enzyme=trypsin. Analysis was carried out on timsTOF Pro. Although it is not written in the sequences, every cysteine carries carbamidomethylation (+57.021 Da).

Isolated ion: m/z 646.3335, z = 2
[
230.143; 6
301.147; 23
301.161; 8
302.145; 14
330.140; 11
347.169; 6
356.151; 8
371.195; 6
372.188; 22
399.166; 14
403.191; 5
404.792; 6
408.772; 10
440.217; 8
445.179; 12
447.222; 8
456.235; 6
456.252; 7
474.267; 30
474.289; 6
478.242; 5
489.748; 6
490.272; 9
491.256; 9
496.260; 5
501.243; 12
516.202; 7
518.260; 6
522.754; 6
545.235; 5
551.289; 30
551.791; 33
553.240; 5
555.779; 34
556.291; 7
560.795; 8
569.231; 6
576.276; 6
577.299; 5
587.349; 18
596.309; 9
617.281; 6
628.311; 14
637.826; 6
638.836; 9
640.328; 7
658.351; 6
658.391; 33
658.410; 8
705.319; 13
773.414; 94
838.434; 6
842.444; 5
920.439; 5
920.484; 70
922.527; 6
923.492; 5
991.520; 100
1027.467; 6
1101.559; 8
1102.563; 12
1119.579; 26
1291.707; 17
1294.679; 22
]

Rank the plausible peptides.
TAQAFDALQQAK - 0.99

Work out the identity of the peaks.
- y4, 474.27
- y5, 587.35
- y6, 658.39
- y7, 773.41
- y8, 920.48
- y9, 991.52
- y9^2, 496.26
- y10, 1119.58
- b3, 301.15
- b4, 372.19
- b7, 705.32
- y10-H2O, 1101.56
- y10-NH3, 1102.56
- y10-H2O^2, 551.29
- b5-H2O, 501.24
- precursor-NH3^2, 637.83
- internal QAF, 347.17
- internal FDAL, 447.22
- y10-H2O^2 isotope, 551.79

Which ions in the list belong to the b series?
b3, b4 and b7.